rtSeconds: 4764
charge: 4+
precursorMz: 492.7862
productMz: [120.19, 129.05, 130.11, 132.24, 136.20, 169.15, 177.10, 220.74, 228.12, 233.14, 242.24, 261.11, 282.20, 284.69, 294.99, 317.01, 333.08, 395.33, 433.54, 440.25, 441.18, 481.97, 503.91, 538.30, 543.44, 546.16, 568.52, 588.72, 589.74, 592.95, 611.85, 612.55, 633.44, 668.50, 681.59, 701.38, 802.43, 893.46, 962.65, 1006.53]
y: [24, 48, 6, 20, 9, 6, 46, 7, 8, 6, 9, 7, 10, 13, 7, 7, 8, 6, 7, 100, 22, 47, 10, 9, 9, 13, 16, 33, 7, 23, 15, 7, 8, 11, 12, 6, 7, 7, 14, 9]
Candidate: (+57.02)-FGAYHIFLPALLKPAPR
Confidence: moderate
Alternatives: none
Fragment matches:
  120.19 immonium F
  136.20 immonium Y
  177.10 a1
  220.74 y4^2+
  284.69 y5^2+
  333.08 b3
  433.54 y8^2+
  440.25 y4
  441.18 y4 13C
  481.97 y9^2+
  503.91 b8^2+
  538.30 y10^2+
  543.44 b9-H2O^2+
  546.16 y14^3+
  568.52 y5
  588.72 y16^3+
  611.85 y11^2+
  633.44 b5
  668.50 y12^2+
  681.59 y6
  701.38 b12^2+
  893.46 b7
  962.65 y9
  1006.53 b8

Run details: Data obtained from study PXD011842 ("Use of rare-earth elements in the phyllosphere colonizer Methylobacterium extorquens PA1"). Species sampled: Methylorubrum extorquens PA1. The protease here was trypsin. The spectra come from Orbitrap Fusion, and fragmentation was by HCD. Fragment masses are of low resolution, good to about 0.5 m/z.